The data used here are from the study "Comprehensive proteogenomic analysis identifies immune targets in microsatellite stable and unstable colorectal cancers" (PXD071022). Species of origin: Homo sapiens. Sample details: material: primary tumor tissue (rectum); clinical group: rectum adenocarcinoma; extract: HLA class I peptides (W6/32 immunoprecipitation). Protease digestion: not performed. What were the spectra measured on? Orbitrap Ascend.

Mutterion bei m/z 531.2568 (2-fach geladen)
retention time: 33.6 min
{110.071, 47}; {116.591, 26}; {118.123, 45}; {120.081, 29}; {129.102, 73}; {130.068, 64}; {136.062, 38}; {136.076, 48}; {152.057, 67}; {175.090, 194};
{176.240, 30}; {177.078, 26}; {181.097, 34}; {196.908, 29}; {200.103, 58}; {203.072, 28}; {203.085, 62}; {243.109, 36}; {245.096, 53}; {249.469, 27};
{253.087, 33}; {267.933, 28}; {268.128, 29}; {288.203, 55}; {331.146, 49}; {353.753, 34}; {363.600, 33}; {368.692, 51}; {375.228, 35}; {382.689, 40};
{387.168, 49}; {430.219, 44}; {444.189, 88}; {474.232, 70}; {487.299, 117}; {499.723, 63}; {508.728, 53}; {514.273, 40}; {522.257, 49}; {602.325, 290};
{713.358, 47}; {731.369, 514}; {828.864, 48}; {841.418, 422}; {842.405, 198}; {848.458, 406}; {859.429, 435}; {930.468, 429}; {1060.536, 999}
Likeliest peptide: MAQEDAQRL
How sure: very high
PTMs: none | Elemental formula: C42H72N14O16S | Calculated monoisotopic mass: 1060.4971 Da | Mass error: +1.8 ppm | Explained intensity: 51% | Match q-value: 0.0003 | Taxon: Homo sapiens | Observed mass: 1060.499 Da
Identified fragments: 175.090: a2, 200.103: int AQ, 203.085: b2, 288.203: y2, 331.146: b3, 430.219: y7++, 487.299: y4, 522.257: prec-H2O++, 602.325: y5, 713.358: y6-H2O, 731.369: y6, 841.418: y7-H2O, 842.405: y7-NH3, 859.429: y7, 930.468: y8